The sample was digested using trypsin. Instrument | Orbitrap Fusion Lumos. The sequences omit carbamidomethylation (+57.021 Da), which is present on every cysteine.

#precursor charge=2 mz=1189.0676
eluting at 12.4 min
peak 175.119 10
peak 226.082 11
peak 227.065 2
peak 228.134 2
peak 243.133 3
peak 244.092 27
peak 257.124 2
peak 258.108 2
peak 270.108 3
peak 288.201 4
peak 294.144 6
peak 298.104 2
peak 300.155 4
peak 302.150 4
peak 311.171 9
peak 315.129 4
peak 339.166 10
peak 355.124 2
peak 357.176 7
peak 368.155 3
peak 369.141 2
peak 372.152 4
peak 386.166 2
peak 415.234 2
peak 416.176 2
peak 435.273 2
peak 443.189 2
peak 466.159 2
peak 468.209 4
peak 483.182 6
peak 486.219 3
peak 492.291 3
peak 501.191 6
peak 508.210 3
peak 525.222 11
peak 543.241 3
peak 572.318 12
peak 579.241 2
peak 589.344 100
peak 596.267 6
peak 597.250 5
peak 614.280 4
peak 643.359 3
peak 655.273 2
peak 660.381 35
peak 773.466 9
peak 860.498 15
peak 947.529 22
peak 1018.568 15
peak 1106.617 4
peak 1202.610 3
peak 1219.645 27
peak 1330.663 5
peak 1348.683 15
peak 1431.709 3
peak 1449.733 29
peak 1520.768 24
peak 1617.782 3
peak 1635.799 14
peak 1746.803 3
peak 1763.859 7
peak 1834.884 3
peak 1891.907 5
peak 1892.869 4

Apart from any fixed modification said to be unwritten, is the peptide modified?
Nope.

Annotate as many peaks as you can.
589.34 y5+, 660.38 y6+, 1449.73 y14+, 1219.65 y12+, 244.09 b2+, 1520.77 y15+, 947.53 y9+, 860.50 y8+, 1348.68 y13+, 1018.57 y10+, 1635.80 y16+, 572.32 y5-NH3+, 226.08 b2-H2O+, 339.17 b3-H2O+, 175.12 y1+, 773.47 y7+, 357.18 b3+, 1763.86 y17+, 596.27 b6-H2O+, 1891.91 y19+, 1330.66 y13-H2O+, 597.25 b6-NH3+, 372.15 internal GAQD, 468.21 b4-H2O+, 315.13 internal AQD, 614.28 b6+, 302.15 internal PGF, 300.16 internal IEG, 288.20 y2+, 243.13 internal IE, 1617.78 y16-H2O+, 1202.61 y12-NH3+, 492.29 y4+, 643.36 y6-NH3+, 1834.88 y18+, 543.24 b5+, 1431.71 y14-H2O+, 486.22 b4+, 415.23 internal PGFI, 386.17 internal EGAQ, 258.11 internal EGA, 435.27 y3+, 416.18 internal QDAT, 257.12 internal GAQ, 228.13 internal NI, 227.07 b2-NH3+

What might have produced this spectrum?
ENIEGAQDATENSASSLAPGFIR
Confidence in the match: firm

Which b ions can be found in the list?
b2, b3, b4, b5 and b6.

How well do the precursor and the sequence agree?
m/z (calc) = 1189.0669; error = +0.5 ppm.

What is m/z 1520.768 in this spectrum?
The ion at m/z 1520.768 is y15+, corresponding to the last 15 residues (ATENSASSLAPGFIR), charge 1+.